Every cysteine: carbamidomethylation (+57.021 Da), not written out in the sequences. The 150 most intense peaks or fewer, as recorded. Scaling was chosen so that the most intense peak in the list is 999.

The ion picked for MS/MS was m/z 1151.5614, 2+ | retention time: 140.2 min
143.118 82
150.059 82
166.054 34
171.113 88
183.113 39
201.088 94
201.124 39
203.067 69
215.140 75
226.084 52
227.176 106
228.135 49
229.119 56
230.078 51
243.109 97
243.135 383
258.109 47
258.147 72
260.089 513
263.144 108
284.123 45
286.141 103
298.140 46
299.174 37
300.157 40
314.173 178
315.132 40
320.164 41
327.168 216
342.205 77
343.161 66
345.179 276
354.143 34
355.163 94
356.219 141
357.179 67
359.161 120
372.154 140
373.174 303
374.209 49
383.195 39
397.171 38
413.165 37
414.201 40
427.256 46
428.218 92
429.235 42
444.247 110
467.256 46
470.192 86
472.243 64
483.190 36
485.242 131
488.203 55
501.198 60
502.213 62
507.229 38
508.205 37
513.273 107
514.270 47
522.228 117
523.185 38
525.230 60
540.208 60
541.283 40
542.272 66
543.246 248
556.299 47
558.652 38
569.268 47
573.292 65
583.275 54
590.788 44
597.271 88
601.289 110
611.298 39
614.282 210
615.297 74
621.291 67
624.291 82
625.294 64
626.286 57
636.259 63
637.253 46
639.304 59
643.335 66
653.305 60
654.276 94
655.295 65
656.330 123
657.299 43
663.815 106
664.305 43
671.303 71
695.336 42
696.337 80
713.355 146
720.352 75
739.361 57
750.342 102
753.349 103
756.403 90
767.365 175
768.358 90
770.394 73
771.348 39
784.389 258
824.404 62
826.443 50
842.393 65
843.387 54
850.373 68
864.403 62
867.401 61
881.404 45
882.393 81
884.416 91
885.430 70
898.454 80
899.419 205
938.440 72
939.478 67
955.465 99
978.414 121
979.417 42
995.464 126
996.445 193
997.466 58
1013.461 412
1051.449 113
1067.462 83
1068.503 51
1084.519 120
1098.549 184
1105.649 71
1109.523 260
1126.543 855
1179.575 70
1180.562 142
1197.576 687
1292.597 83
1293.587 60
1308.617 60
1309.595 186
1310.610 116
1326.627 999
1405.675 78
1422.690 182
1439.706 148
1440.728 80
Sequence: IENQEGIDNIAEILEVSDGLM
Confidence: 0.99
Mods: none
Formula: C97H160N24O38S
Theoretical neutral mass: 2301.1046 Da
Share of listed intensity explained: 58%
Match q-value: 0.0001
Cleavage: one end was not made by the enzyme
Stretches of unproven order: I1-E2, S17-D18
Fragment matches: 1326.627 (b_12), 1126.543 (b_10), 1197.576 (b_11), 260.089 (internal-SDG), 1013.461 (b_9), 243.135 (b_2), 373.174 (internal-SDGL), 1109.523 (b_10-NH3), 784.389 (b_7), 614.282 (b_5), 899.419 (b_8), 1309.595 (b_12-NH3), 1098.549 (a_10), 1422.690 (b_13-NH3), 314.173 (internal-IAE), 767.365 (b_7-NH3), 1439.706 (b_13), 1180.562 (b_11-NH3), 356.219 (internal-EIL), 372.154 (internal-ENQ), 485.242 (b_4), 359.161 (internal-VSDG), 522.228 (y_5), 263.144 (y_2), 227.176 (internal-IL), 286.141 (internal-GID), 750.342 (y_7), 243.109 (internal-NQ), 201.088 (internal-AE), 654.276 (b_6-NH3), 428.218 (internal-QEGI), 171.113 (internal-GI), 150.059 (y_1), 143.118 (internal-GI-CO), 882.393 (b_8-NH3), 342.205 (internal-LEV), 215.140 (a_2), 671.303 (b_6), 1179.575 (b_11-H2O), 203.067 (internal-SD), 357.179 (b_3), 621.291 (y_6), 343.161 (internal-IDN), 501.198 (internal-ENQE), 1308.617 (b_12-H2O), 229.119 (internal-ID), 230.078 (internal-DN), 228.135 (internal-NI), 258.109 (internal-QE), 427.256 (internal-IAEI), 881.404 (b_8-H2O), 429.235 (internal-LEVS), 320.164 (y_3), 300.157 (internal-EGI), 414.201 (internal-DNIA), 315.132 (internal-QEG), 201.124 (internal-ID-CO), 299.174 (internal-NIA), 354.143 (internal-ENQ-H2O)

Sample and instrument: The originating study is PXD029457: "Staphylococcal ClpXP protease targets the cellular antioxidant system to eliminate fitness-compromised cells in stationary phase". The sample originates from Staphylococcus aureus. Digest: trypsin. Instrument | Orbitrap Fusion Lumos.